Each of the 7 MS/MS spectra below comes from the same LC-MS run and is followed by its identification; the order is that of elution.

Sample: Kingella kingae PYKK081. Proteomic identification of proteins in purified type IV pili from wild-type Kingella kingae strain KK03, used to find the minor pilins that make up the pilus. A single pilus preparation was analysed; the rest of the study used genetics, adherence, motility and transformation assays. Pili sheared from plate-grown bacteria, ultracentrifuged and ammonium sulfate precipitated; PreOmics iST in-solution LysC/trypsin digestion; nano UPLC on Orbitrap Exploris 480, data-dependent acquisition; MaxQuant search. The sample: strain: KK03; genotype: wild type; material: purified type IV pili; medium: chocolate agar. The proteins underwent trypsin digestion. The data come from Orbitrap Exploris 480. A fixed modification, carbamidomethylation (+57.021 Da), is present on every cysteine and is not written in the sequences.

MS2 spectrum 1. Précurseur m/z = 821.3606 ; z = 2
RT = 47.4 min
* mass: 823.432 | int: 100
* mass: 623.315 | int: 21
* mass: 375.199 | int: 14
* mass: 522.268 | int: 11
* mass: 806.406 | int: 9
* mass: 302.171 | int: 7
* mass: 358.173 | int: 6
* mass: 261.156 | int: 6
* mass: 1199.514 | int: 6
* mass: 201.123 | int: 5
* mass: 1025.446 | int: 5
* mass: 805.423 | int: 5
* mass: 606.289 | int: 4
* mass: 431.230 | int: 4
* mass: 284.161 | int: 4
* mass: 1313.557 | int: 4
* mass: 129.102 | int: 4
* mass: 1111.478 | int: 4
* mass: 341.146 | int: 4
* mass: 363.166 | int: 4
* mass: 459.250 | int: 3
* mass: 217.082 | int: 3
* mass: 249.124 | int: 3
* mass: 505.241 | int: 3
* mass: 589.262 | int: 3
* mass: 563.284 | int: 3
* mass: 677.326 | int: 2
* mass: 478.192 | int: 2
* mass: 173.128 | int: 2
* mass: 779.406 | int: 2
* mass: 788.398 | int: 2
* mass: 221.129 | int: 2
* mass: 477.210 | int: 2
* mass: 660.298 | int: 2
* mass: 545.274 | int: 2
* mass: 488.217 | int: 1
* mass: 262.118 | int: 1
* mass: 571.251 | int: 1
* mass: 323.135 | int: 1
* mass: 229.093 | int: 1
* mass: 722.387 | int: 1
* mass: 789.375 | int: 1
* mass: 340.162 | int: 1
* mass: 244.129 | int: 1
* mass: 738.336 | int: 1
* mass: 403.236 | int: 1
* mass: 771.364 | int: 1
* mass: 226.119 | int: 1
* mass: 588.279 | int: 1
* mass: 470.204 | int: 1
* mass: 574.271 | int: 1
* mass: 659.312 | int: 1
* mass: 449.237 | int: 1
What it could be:
- TDLNSSGTEYDHFR [0.90]
Calculated mass: 1640.7067 Da
Protein: Tfp pilus assembly protein PilX (NCTC10529_01296, A0AAX2J3V8)
Neutral mass: 1640.707 Da
Peak assignments:
* mass: 823.432 | int: 100 | ann: ?
* mass: 623.315 | int: 21 | ann: ?
* mass: 375.199 | int: 14 | ann: ?
* mass: 522.268 | int: 11 | ann: ?
* mass: 806.406 | int: 9 | ann: ?
* mass: 302.171 | int: 7 | ann: a3
* mass: 358.173 | int: 6 | ann: ?
* mass: 261.156 | int: 6 | ann: ?
* mass: 1199.514 | int: 6 | ann: ?
* mass: 201.123 | int: 5 | ann: ?
* mass: 1025.446 | int: 5 | ann: ?
* mass: 805.423 | int: 5 | ann: ?
* mass: 606.289 | int: 4 | ann: ?
* mass: 431.230 | int: 4 | ann: ?
* mass: 284.161 | int: 4 | ann: ?
* mass: 1313.557 | int: 4 | ann: ?
* mass: 129.102 | int: 4 | ann: ?
* mass: 1111.478 | int: 4 | ann: y9
* mass: 341.146 | int: 4 | ann: ?
* mass: 363.166 | int: 4 | ann: ?
* mass: 459.250 | int: 3 | ann: y3
* mass: 217.082 | int: 3 | ann: b2
* mass: 249.124 | int: 3 | ann: ?
* mass: 505.241 | int: 3 | ann: ?
* mass: 589.262 | int: 3 | ann: ?
* mass: 563.284 | int: 3 | ann: ?
* mass: 677.326 | int: 2 | ann: ?
* mass: 478.192 | int: 2 | ann: ?
* mass: 173.128 | int: 2 | ann: ?
* mass: 779.406 | int: 2 | ann: ?
* mass: 788.398 | int: 2 | ann: ?
* mass: 221.129 | int: 2 | ann: ?
* mass: 477.210 | int: 2 | ann: ?
* mass: 660.298 | int: 2 | ann: ?
* mass: 545.274 | int: 2 | ann: ?
* mass: 488.217 | int: 1 | ann: ?
* mass: 262.118 | int: 1 | ann: ?
* mass: 571.251 | int: 1 | ann: ?
* mass: 323.135 | int: 1 | ann: ?
* mass: 229.093 | int: 1 | ann: ?
* mass: 722.387 | int: 1 | ann: ?
* mass: 789.375 | int: 1 | ann: ?
* mass: 340.162 | int: 1 | ann: ?
* mass: 244.129 | int: 1 | ann: ?
* mass: 738.336 | int: 1 | ann: ?
* mass: 403.236 | int: 1 | ann: ?
* mass: 771.364 | int: 1 | ann: ?
* mass: 226.119 | int: 1 | ann: ?
* mass: 588.279 | int: 1 | ann: ?
* mass: 470.204 | int: 1 | ann: ?
* mass: 574.271 | int: 1 | ann: y4
* mass: 659.312 | int: 1 | ann: ?
* mass: 449.237 | int: 1 | ann: ?

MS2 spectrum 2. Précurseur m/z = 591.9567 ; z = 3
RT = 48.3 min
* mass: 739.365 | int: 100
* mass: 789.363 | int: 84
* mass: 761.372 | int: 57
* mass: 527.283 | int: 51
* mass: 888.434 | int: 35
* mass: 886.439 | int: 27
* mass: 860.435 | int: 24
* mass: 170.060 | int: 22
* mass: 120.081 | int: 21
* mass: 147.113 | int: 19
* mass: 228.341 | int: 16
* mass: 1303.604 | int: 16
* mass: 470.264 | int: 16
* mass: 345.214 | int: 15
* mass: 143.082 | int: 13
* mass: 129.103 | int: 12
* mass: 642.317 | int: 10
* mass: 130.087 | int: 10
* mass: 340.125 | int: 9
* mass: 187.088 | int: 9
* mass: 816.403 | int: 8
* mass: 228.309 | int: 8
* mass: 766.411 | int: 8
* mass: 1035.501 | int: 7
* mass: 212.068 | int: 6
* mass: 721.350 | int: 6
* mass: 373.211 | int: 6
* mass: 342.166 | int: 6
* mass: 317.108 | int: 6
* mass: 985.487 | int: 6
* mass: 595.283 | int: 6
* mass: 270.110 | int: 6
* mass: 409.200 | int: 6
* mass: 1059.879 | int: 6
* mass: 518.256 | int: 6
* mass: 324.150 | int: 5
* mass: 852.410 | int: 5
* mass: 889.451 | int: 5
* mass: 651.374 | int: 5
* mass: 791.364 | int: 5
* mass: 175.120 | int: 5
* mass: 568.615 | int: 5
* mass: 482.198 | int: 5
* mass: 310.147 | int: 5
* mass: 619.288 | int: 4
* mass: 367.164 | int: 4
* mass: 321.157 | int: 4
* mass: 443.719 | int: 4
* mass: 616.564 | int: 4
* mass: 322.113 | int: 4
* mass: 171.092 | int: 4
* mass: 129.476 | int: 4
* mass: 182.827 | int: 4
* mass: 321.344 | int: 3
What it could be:
- AADSHLGHVFPDGPPEK [0.99]
Calculated mass: 1772.8482 Da
Protein: Multifunctional fusion protein (msrAB, A0AAX2IZY8)
Neutral mass: 1772.848 Da
Peak assignments:
* mass: 739.365 | int: 100 | ann: y7
* mass: 789.363 | int: 84 | ann: b8
* mass: 761.372 | int: 57 | ann: a8
* mass: 527.283 | int: 51 | ann: y5
* mass: 888.434 | int: 35 | ann: b9
* mass: 886.439 | int: 27 | ann: y8
* mass: 860.435 | int: 24 | ann: a9
* mass: 170.060 | int: 22 | ann: ?
* mass: 120.081 | int: 21 | ann: F immonium
* mass: 147.113 | int: 19 | ann: y1
* mass: 228.341 | int: 16 | ann: ?
* mass: 1303.604 | int: 16 | ann: ?
* mass: 470.264 | int: 16 | ann: y4
* mass: 345.214 | int: 15 | ann: ?
* mass: 143.082 | int: 13 | ann: b2
* mass: 129.103 | int: 12 | ann: y1-H2O
* mass: 642.317 | int: 10 | ann: y6
* mass: 130.087 | int: 10 | ann: y1-NH3
* mass: 340.125 | int: 9 | ann: int DSH
* mass: 187.088 | int: 9 | ann: ?
* mass: 816.403 | int: 8 | ann: y15++
* mass: 228.309 | int: 8 | ann: ?
* mass: 766.411 | int: 8 | ann: ?
* mass: 1035.501 | int: 7 | ann: b10
* mass: 212.068 | int: 6 | ann: ?
* mass: 721.350 | int: 6 | ann: y7-H2O
* mass: 373.211 | int: 6 | ann: y3
* mass: 342.166 | int: 6 | ann: ?
* mass: 317.108 | int: 6 | ann: ?
* mass: 985.487 | int: 6 | ann: y9
* mass: 595.283 | int: 6 | ann: b6
* mass: 270.110 | int: 6 | ann: int PDG
* mass: 409.200 | int: 6 | ann: ?
* mass: 1059.879 | int: 6 | ann: ?
* mass: 518.256 | int: 6 | ann: b10++
* mass: 324.150 | int: 5 | ann: ?
* mass: 852.410 | int: 5 | ann: ?
* mass: 889.451 | int: 5 | ann: ?
* mass: 651.374 | int: 5 | ann: ?
* mass: 791.364 | int: 5 | ann: ?
* mass: 175.120 | int: 5 | ann: ?
* mass: 568.615 | int: 5 | ann: ?
* mass: 482.198 | int: 5 | ann: b5
* mass: 310.147 | int: 5 | ann: ?
* mass: 619.288 | int: 4 | ann: ?
* mass: 367.164 | int: 4 | ann: int PDGP
* mass: 321.157 | int: 4 | ann: ?
* mass: 443.719 | int: 4 | ann: y8++
* mass: 616.564 | int: 4 | ann: ?
* mass: 322.113 | int: 4 | ann: int DSH-H2O
* mass: 171.092 | int: 4 | ann: ?
* mass: 129.476 | int: 4 | ann: ?
* mass: 182.827 | int: 4 | ann: ?
* mass: 321.344 | int: 3 | ann: ?

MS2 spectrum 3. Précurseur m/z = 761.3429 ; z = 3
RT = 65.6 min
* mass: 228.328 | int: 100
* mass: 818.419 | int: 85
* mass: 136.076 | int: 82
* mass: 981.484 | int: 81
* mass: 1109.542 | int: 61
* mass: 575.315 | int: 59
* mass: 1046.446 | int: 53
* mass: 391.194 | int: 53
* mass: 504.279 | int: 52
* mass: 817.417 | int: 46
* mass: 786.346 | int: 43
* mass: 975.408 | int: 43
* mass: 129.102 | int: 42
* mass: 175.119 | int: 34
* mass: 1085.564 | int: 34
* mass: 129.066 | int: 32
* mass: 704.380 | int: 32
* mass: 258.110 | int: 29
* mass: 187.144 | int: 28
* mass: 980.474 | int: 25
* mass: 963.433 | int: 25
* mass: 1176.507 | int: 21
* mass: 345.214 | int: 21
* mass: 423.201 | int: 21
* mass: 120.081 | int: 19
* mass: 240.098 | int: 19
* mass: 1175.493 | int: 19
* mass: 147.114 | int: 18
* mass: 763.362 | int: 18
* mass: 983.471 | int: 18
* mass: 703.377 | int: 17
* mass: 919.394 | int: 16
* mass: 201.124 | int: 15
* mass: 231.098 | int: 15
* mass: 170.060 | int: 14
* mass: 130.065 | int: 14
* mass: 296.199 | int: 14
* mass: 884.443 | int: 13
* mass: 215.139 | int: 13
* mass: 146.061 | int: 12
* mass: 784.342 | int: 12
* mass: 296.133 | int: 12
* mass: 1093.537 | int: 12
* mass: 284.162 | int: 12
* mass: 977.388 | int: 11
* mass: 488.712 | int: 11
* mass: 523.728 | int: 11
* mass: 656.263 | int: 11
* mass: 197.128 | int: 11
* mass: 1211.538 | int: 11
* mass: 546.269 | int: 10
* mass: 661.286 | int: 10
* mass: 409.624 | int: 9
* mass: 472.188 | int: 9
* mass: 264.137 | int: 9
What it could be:
- VEGHTDFMGAEQYNQALSER [0.90]
Calculated mass: 2281.0070 Da
Protein: Outer membrane protein class 4 (rmpM, A0AAX2J3D6)
Neutral mass: 2281.007 Da
Peak assignments:
* mass: 228.328 | int: 100 | ann: ?
* mass: 818.419 | int: 85 | ann: ?
* mass: 136.076 | int: 82 | ann: Y immonium
* mass: 981.484 | int: 81 | ann: ?
* mass: 1109.542 | int: 61 | ann: ?
* mass: 575.315 | int: 59 | ann: y5
* mass: 1046.446 | int: 53 | ann: ?
* mass: 391.194 | int: 53 | ann: y3
* mass: 504.279 | int: 52 | ann: y4
* mass: 817.417 | int: 46 | ann: y7
* mass: 786.346 | int: 43 | ann: b7
* mass: 975.408 | int: 43 | ann: ?
* mass: 129.102 | int: 42 | ann: ?
* mass: 175.119 | int: 34 | ann: y1
* mass: 1085.564 | int: 34 | ann: ?
* mass: 129.066 | int: 32 | ann: ?
* mass: 704.380 | int: 32 | ann: ?
* mass: 258.110 | int: 29 | ann: int GAE
* mass: 187.144 | int: 28 | ann: ?
* mass: 980.474 | int: 25 | ann: y8
* mass: 963.433 | int: 25 | ann: ?
* mass: 1176.507 | int: 21 | ann: ?
* mass: 345.214 | int: 21 | ann: ?
* mass: 423.201 | int: 21 | ann: b4
* mass: 120.081 | int: 19 | ann: F immonium
* mass: 240.098 | int: 19 | ann: int GAE-H2O
* mass: 1175.493 | int: 19 | ann: ?
* mass: 147.114 | int: 18 | ann: ?
* mass: 763.362 | int: 18 | ann: ?
* mass: 983.471 | int: 18 | ann: ?
* mass: 703.377 | int: 17 | ann: y6
* mass: 919.394 | int: 16 | ann: ?
* mass: 201.124 | int: 15 | ann: a2
* mass: 231.098 | int: 15 | ann: ?
* mass: 170.060 | int: 14 | ann: ?
* mass: 130.065 | int: 14 | ann: ?
* mass: 296.199 | int: 14 | ann: ?
* mass: 884.443 | int: 13 | ann: ?
* mass: 215.139 | int: 13 | ann: ?
* mass: 146.061 | int: 12 | ann: ?
* mass: 784.342 | int: 12 | ann: ?
* mass: 296.133 | int: 12 | ann: int GHT
* mass: 1093.537 | int: 12 | ann: ?
* mass: 284.162 | int: 12 | ann: ?
* mass: 977.388 | int: 11 | ann: ?
* mass: 488.712 | int: 11 | ann: ?
* mass: 523.728 | int: 11 | ann: ?
* mass: 656.263 | int: 11 | ann: ?
* mass: 197.128 | int: 11 | ann: ?
* mass: 1211.538 | int: 11 | ann: ?
* mass: 546.269 | int: 10 | ann: ?
* mass: 661.286 | int: 10 | ann: ?
* mass: 409.624 | int: 9 | ann: ?
* mass: 472.188 | int: 9 | ann: ?
* mass: 264.137 | int: 9 | ann: ?

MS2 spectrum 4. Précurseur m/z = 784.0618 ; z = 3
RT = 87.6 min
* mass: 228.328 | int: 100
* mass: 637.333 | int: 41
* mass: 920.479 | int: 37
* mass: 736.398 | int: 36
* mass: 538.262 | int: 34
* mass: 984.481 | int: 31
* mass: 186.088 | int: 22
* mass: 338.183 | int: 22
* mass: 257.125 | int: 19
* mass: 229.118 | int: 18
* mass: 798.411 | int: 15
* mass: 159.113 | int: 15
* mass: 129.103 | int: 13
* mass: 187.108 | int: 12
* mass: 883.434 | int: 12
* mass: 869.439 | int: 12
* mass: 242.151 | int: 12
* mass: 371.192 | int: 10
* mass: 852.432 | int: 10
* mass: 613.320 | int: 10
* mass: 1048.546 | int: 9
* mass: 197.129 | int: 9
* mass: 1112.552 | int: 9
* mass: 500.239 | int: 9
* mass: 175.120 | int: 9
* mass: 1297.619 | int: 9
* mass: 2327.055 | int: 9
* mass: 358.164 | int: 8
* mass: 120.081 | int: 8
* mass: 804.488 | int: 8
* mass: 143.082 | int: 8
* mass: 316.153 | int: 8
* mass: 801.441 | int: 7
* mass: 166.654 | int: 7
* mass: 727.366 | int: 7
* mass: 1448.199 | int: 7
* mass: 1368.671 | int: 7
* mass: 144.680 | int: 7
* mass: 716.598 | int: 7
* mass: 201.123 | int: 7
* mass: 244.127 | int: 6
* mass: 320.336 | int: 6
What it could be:
- AAVEEINAAIANAQTM[Oxidation]VVAEYR [0.99]
Calculated mass: 2349.1635 Da
Protein: Large ribosomal subunit protein uL10 (rplJ, A0AAX2J386)
Neutral mass: 2349.164 Da
Peak assignments:
* mass: 228.328 | int: 100 | ann: ?
* mass: 637.333 | int: 41 | ann: y5
* mass: 920.479 | int: 37 | ann: ?
* mass: 736.398 | int: 36 | ann: y6
* mass: 538.262 | int: 34 | ann: y4
* mass: 984.481 | int: 31 | ann: y8
* mass: 186.088 | int: 22 | ann: int NA
* mass: 338.183 | int: 22 | ann: y2
* mass: 257.125 | int: 19 | ann: int NAA
* mass: 229.118 | int: 18 | ann: int VE
* mass: 798.411 | int: 15 | ann: b8
* mass: 159.113 | int: 15 | ann: ?
* mass: 129.103 | int: 13 | ann: ?
* mass: 187.108 | int: 12 | ann: ?
* mass: 883.434 | int: 12 | ann: y7
* mass: 869.439 | int: 12 | ann: b9
* mass: 242.151 | int: 12 | ann: b3
* mass: 371.192 | int: 10 | ann: b4
* mass: 852.432 | int: 10 | ann: ?
* mass: 613.320 | int: 10 | ann: b6
* mass: 1048.546 | int: 9 | ann: y9-CH4SO
* mass: 197.129 | int: 9 | ann: ?
* mass: 1112.552 | int: 9 | ann: y9
* mass: 500.239 | int: 9 | ann: b5
* mass: 175.120 | int: 9 | ann: y1
* mass: 1297.619 | int: 9 | ann: y11
* mass: 2327.055 | int: 9 | ann: ?
* mass: 358.164 | int: 8 | ann: int VEE
* mass: 120.081 | int: 8 | ann: ?
* mass: 804.488 | int: 8 | ann: ?
* mass: 143.082 | int: 8 | ann: b2
* mass: 316.153 | int: 8 | ann: ?
* mass: 801.441 | int: 7 | ann: ?
* mass: 166.654 | int: 7 | ann: ?
* mass: 727.366 | int: 7 | ann: b7
* mass: 1448.199 | int: 7 | ann: ?
* mass: 1368.671 | int: 7 | ann: y12
* mass: 144.680 | int: 7 | ann: ?
* mass: 716.598 | int: 7 | ann: ?
* mass: 201.123 | int: 7 | ann: int VE-CO
* mass: 244.127 | int: 6 | ann: ?
* mass: 320.336 | int: 6 | ann: ?

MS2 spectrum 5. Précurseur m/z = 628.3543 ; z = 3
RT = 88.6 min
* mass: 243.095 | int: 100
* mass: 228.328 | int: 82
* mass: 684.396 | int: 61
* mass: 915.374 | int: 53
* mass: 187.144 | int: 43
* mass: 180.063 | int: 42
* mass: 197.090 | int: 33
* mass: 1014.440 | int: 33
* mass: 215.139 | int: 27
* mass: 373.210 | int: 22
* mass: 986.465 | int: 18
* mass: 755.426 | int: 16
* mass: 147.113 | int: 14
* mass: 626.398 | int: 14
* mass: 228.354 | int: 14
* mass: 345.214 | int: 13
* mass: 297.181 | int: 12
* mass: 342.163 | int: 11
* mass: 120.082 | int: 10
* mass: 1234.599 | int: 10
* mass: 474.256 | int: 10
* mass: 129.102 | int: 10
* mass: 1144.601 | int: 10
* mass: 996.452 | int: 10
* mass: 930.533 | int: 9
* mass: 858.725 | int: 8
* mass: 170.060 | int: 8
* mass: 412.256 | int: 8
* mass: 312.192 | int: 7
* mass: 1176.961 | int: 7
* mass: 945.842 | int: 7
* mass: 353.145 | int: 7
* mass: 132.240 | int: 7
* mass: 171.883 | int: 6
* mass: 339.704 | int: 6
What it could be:
- TLLANILSAGSSAPITPEK [0.90]
Calculated mass: 1882.0411 Da
Protein: Roadblock/LC7 domain (NCTC10529_00272, A0AAX2J0M4)
Neutral mass: 1882.041 Da
Peak assignments:
* mass: 243.095 | int: 100 | ann: ?
* mass: 228.328 | int: 82 | ann: ?
* mass: 684.396 | int: 61 | ann: y6
* mass: 915.374 | int: 53 | ann: ?
* mass: 187.144 | int: 43 | ann: a2
* mass: 180.063 | int: 42 | ann: ?
* mass: 197.090 | int: 33 | ann: ?
* mass: 1014.440 | int: 33 | ann: ?
* mass: 215.139 | int: 27 | ann: b2
* mass: 373.210 | int: 22 | ann: y3
* mass: 986.465 | int: 18 | ann: ?
* mass: 755.426 | int: 16 | ann: y7
* mass: 147.113 | int: 14 | ann: y1
* mass: 626.398 | int: 14 | ann: b6
* mass: 228.354 | int: 14 | ann: ?
* mass: 345.214 | int: 13 | ann: ?
* mass: 297.181 | int: 12 | ann: ?
* mass: 342.163 | int: 11 | ann: ?
* mass: 120.082 | int: 10 | ann: ?
* mass: 1234.599 | int: 10 | ann: ?
* mass: 474.256 | int: 10 | ann: y4
* mass: 129.102 | int: 10 | ann: y1-H2O
* mass: 1144.601 | int: 10 | ann: y12
* mass: 996.452 | int: 10 | ann: ?
* mass: 930.533 | int: 9 | ann: ?
* mass: 858.725 | int: 8 | ann: ?
* mass: 170.060 | int: 8 | ann: ?
* mass: 412.256 | int: 8 | ann: int LLAN
* mass: 312.192 | int: 7 | ann: int PIT
* mass: 1176.961 | int: 7 | ann: ?
* mass: 945.842 | int: 7 | ann: ?
* mass: 353.145 | int: 7 | ann: ?
* mass: 132.240 | int: 7 | ann: ?
* mass: 171.883 | int: 6 | ann: ?
* mass: 339.704 | int: 6 | ann: ?

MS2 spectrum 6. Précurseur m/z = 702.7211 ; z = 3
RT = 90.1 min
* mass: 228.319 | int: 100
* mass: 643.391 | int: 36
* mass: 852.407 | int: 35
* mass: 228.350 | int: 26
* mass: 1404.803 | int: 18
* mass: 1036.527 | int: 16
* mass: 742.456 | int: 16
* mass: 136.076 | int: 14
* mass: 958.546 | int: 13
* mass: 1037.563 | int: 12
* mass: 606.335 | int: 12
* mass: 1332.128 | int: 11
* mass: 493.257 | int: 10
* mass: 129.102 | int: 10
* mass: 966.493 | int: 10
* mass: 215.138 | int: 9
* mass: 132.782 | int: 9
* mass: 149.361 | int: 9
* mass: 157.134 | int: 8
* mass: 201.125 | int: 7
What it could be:
- HQQVLMDLALNTVGIIGQR [0.90]
Calculated mass: 2105.1415 Da
Protein: Twitching mobility protein (pilT_2, A0AAX2J706)
Neutral mass: 2105.141 Da
Peak assignments:
* mass: 228.319 | int: 100 | ann: ?
* mass: 643.391 | int: 36 | ann: y6
* mass: 852.407 | int: 35 | ann: b7
* mass: 228.350 | int: 26 | ann: ?
* mass: 1404.803 | int: 18 | ann: ?
* mass: 1036.527 | int: 16 | ann: b9
* mass: 742.456 | int: 16 | ann: y7
* mass: 136.076 | int: 14 | ann: ?
* mass: 958.546 | int: 13 | ann: ?
* mass: 1037.563 | int: 12 | ann: ?
* mass: 606.335 | int: 12 | ann: b5
* mass: 1332.128 | int: 11 | ann: ?
* mass: 493.257 | int: 10 | ann: b4
* mass: 129.102 | int: 10 | ann: ?
* mass: 966.493 | int: 10 | ann: ?
* mass: 215.138 | int: 9 | ann: ?
* mass: 132.782 | int: 9 | ann: ?
* mass: 149.361 | int: 9 | ann: ?
* mass: 157.134 | int: 8 | ann: ?
* mass: 201.125 | int: 7 | ann: ?

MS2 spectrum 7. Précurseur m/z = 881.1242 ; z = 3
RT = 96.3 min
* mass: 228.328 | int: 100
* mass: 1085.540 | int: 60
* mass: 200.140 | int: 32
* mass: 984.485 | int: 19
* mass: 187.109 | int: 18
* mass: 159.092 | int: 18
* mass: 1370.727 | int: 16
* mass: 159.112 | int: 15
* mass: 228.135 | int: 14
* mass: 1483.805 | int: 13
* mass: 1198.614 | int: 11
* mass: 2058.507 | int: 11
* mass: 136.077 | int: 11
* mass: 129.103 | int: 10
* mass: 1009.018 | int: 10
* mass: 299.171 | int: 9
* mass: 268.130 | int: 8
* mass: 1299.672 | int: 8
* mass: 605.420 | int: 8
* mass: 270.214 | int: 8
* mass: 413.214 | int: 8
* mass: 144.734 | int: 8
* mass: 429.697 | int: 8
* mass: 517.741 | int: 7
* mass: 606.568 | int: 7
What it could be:
- NLGQLVEFAGELATLTSENSALAHR [0.90]
Calculated mass: 2640.3507 Da
Protein: LysM domain/BON superfamily protein (NCTC10529_01113, A0AAX2J3G1)
Neutral mass: 2640.351 Da
Peak assignments:
* mass: 228.328 | int: 100 | ann: ?
* mass: 1085.540 | int: 60 | ann: y10
* mass: 200.140 | int: 32 | ann: a2
* mass: 984.485 | int: 19 | ann: y9
* mass: 187.109 | int: 18 | ann: ?
* mass: 159.092 | int: 18 | ann: ?
* mass: 1370.727 | int: 16 | ann: y13
* mass: 159.112 | int: 15 | ann: ?
* mass: 228.135 | int: 14 | ann: b2
* mass: 1483.805 | int: 13 | ann: y14
* mass: 1198.614 | int: 11 | ann: y11
* mass: 2058.507 | int: 11 | ann: ?
* mass: 136.077 | int: 11 | ann: ?
* mass: 129.103 | int: 10 | ann: ?
* mass: 1009.018 | int: 10 | ann: y19++
* mass: 299.171 | int: 9 | ann: int LGQ
* mass: 268.130 | int: 8 | ann: b3-NH3
* mass: 1299.672 | int: 8 | ann: y12
* mass: 605.420 | int: 8 | ann: ?
* mass: 270.214 | int: 8 | ann: ?
* mass: 413.214 | int: 8 | ann: b4
* mass: 144.734 | int: 8 | ann: ?
* mass: 429.697 | int: 8 | ann: ?
* mass: 517.741 | int: 7 | ann: ?
* mass: 606.568 | int: 7 | ann: ?